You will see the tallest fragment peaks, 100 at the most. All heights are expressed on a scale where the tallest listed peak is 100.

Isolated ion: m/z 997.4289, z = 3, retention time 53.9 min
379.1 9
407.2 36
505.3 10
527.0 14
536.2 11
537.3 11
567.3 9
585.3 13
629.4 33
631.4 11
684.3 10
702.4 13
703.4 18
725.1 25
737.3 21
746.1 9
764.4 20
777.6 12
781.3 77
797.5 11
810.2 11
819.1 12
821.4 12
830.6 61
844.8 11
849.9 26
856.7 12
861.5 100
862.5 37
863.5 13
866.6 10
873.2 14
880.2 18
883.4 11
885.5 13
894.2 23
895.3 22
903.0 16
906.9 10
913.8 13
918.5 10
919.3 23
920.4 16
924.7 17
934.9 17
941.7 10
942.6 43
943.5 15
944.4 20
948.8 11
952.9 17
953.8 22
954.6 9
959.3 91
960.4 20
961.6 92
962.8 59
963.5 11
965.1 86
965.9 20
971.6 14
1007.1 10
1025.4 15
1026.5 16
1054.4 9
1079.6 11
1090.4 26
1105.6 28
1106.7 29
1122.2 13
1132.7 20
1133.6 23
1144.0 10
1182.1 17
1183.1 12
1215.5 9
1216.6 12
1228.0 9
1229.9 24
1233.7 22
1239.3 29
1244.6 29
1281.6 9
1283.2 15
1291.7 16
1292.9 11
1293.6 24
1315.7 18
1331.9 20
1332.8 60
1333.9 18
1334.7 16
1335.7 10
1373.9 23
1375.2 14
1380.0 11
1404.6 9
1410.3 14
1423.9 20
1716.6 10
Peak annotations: 861.5 y7, 959.3 b18-98^2, 965.1 precursor-98^3, 781.3 y14-98^2, 1332.8 b12, 862.5 y7 isotope, 407.2 y3, 629.4 b6, 1239.3 y21^2, 1105.6 y9, 1233.7 b11, 764.4 y6, 1331.9 y23^2, 1315.7 b12-17, 1333.9 b12 isotope, 1291.7 y11, 1025.4 y17^2, 702.4 b13^2, 1216.6 b11-17 or y10-18, 1215.5 b11-18, 1228.0 b22^2
Leading candidate: NLTANDPSQEYVAS[Phospho]EGEEDPEVEFLK (prob. 95%)
Chemical formula: C125H189N30O53P
Source protein: Corepressor interacting with RBPJ 1 (CIR1, Q86X95)
Residues: 189-214
Protein's organism: Homo sapiens
Order not shown by the fragments: N1-T3, A4-N5, P7-Q9, E10-Y11, S14-E15, G16-E17, E18-D19, E21-V22, F24-K26

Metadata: The sample is from Homo sapiens. The sample: strain: HEK293 SHP2 knockout; material: cells; genotype: SHP2 C459S/D425A substrate-trapping mutant; treatment: EGF; extract: global, PT66 phosphotyrosine antibody and PolyMAC enrichment. Enzyme: trypsin. Which instrument and fragmentation? LTQ Orbitrap Velos and CID. Fragments were measured at unit resolution, so match them within 0.5 m/z.